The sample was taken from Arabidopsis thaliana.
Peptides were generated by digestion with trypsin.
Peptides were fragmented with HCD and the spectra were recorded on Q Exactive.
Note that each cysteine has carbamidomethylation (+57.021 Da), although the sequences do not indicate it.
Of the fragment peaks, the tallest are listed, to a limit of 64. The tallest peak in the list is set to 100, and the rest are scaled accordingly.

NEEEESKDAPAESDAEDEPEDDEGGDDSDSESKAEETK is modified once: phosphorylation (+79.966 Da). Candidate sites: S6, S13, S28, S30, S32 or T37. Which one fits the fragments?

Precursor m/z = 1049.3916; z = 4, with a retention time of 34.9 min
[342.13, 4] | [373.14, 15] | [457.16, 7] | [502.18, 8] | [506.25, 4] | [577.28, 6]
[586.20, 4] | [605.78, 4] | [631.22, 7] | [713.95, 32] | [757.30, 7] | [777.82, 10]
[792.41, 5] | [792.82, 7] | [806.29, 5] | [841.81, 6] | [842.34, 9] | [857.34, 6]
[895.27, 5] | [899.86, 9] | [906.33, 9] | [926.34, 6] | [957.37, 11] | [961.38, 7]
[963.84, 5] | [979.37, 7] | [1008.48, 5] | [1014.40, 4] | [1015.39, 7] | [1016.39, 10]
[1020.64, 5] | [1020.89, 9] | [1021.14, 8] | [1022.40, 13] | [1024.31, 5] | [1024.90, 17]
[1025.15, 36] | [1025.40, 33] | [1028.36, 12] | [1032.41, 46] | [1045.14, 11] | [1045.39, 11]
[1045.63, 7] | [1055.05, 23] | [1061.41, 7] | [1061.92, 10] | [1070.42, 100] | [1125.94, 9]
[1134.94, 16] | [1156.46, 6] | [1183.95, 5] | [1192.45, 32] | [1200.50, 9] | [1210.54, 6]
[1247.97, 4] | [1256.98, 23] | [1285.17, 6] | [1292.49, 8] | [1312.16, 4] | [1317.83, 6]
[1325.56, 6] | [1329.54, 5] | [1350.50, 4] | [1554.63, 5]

The site that agrees with b9 at 1032.41, y29(3+) at 1055.05 and b11 at 1200.50 is S13 and not S6. Putting the modification on S13 matches y20(3+) at 713.95, y20(2+) at 1070.42 and y22(2+) at 1192.45; putting it on S28 does not. On the basis of y20(3+) at 713.95, y22(2+) at 1192.45 and y23(2+) at 1256.98, the site that fits is S13, not S30. It sits on S13: NEEEESKDAPAES(ph)DAEDEPEDDEGGDDSDSESKAEETK.

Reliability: very high
Peak annotations: 506.25 = y4 | 577.28 = y5 | 792.41 = y7 | 1008.48 = y9 | 1210.54 = y11 | 605.78 = y11(2+) | 1325.56 = y12 | 1554.63 = y15 | 777.82 = y15(2+) | 842.34 = y16(2+) | 899.86 = y17(2+) | 957.37 = y18(2+) | 1070.42 = y20(2+) | 713.95 = y20(3+) | 1134.94 = y21(2+) | 1192.45 = y22(2+) | 1256.98 = y23(2+) | 1292.49 = y24(2+) | 1055.05 = y29(3+) | 1317.83 = y36(3+) | 373.14 = b3 | 502.18 = b4 | 631.22 = b5 | 961.38 = b8 | 1032.41 = b9 | 1200.50 = b11 | 1329.54 = b12 | 806.29 = b14(2+) | 841.81 = b15(2+) | 906.33 = b16(2+) | 963.84 = b17(2+) | 1028.36 = b18(2+) | 1061.41 = y20-H2O(2+) | 1125.94 = y21-H2O(2+) | 1183.95 = y22-NH3(2+) | 1247.97 = y23-H2O(2+) | 1014.40 = b9-H2O | 1015.39 = b9-NH3 | 757.30 = b14-H3PO4(2+) | 792.82 = b15-H3PO4(2+) | 857.34 = b16-H3PO4(2+) | 979.37 = b18-H3PO4(2+) | 1024.90 = p-H3PO4(4+) | 1045.14 = p-NH3(4+) | 342.13 = DEP internal | 457.16 = PEDD internal | 586.20 = PEDDE internal | 1025.15 = p-H3PO4(4+) M+1 | 1025.40 = p-H3PO4(4+) M+2 | 1045.39 = p-NH3(4+) M+1 | 1045.63 = p-NH3(4+) M+2 | 1061.92 = y20-H2O(2+) M+1